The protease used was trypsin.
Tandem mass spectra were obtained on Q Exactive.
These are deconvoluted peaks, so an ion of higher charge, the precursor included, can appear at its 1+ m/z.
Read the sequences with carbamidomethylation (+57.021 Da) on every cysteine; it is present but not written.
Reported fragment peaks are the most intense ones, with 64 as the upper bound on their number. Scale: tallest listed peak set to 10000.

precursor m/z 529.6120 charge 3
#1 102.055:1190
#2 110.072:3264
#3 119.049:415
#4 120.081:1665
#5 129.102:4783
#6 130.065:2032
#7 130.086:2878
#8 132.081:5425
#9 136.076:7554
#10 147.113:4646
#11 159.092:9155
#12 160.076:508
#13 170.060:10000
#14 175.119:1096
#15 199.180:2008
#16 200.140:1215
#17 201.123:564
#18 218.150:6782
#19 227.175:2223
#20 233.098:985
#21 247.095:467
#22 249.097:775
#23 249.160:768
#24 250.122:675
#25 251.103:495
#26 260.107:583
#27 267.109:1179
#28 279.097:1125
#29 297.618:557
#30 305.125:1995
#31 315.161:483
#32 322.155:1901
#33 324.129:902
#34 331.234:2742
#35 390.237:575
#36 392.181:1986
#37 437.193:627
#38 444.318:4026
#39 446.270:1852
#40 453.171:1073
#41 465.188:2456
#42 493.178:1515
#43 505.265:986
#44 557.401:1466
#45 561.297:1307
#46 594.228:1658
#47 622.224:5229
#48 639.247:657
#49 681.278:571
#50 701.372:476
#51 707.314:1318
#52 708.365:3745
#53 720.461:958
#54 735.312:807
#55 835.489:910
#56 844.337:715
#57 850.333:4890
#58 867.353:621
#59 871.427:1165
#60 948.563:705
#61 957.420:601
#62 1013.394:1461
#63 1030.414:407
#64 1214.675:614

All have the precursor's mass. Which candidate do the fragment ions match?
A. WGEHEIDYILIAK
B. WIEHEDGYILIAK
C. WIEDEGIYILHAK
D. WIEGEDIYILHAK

Candidate A: WGEHEIDYILIAK. Ion matches (b and y): 12 for A, 8 for B, 2 for C and 2 for D.

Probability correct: 0.99
Interpreted peaks:
immonium W: 159.09
immonium Y: 136.08
y(2): 218.15
y(1)-H2O: 129.10
y(1): 147.11
y(4): 444.32
immonium H: 110.07
y(1)-NH3: 130.09
y(3): 331.23
int IDY: 392.18
y(5): 557.40
y(2)-H2O: 200.14
immonium E: 102.06
int GEHE: 453.17
int IDYI: 505.27
y(6): 720.46
y(7): 835.49
int GEH: 324.13
y(8): 948.56
b(5): 639.25
b(7): 867.35
y(10): 1214.68
int YIL: 390.24
y(2)-NH3: 201.12
b(8): 1030.41